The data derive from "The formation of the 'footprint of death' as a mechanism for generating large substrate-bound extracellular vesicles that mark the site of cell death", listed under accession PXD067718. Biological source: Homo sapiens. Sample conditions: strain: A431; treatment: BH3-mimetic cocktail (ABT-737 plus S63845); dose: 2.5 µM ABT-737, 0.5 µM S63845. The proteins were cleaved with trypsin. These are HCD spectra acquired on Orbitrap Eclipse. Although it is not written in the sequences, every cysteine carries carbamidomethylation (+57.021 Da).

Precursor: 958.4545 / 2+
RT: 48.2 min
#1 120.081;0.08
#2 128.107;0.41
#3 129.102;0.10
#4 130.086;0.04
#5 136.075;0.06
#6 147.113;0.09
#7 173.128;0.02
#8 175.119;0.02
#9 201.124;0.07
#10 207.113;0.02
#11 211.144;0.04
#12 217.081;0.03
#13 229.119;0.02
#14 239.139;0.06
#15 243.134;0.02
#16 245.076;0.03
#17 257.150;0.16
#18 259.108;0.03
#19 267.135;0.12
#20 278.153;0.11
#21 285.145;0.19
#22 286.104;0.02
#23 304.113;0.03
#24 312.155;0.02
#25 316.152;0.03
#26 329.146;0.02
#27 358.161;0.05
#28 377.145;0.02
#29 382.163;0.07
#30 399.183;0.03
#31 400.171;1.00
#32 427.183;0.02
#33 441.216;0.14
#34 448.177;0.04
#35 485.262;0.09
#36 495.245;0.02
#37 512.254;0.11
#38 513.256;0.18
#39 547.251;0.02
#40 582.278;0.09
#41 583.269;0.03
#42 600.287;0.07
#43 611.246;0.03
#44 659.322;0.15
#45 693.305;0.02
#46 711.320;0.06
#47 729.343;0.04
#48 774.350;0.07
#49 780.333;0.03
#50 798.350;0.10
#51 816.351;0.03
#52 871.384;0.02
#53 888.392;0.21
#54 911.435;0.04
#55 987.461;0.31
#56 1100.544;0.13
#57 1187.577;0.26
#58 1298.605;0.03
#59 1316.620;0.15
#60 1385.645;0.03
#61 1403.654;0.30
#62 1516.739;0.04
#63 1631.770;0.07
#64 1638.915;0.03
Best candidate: (ac)-LEDLSESIVNDFAYMK
Match confidence: 0.60
Neutral mass: 1914.894 Da
Peak labels:
120.081	immonium F
128.107	a1
129.102	y1-H2O
130.086	y1-NH3
136.075	immonium Y
147.113	y1
173.128	int LS-CO
201.124	int LS
217.081	int SE
229.119	int DL
245.076	int ED
257.150	a2
267.135	b2-H2O
278.153	y2
285.145	b2
286.104	int SES-H2O
304.113	int SES
316.152	int DLS
329.146	int VND
358.161	int EDL
377.145	int NDF
382.163	b3-H2O
400.171	b3
441.216	y3
485.262	a4
495.245	b4-H2O
512.254	y4
513.256	b4
582.278	b5-H2O
600.287	b5
659.322	y5
711.320	b6-H2O
774.350	y6
798.350	b7-H2O
888.392	y7
911.435	b8-H2O
987.461	y8
1100.544	y9
1187.577	y10
1298.605	y11-H2O
1316.620	y11
1385.645	y12-H2O
1403.654	y12
1516.739	y13
1631.770	y14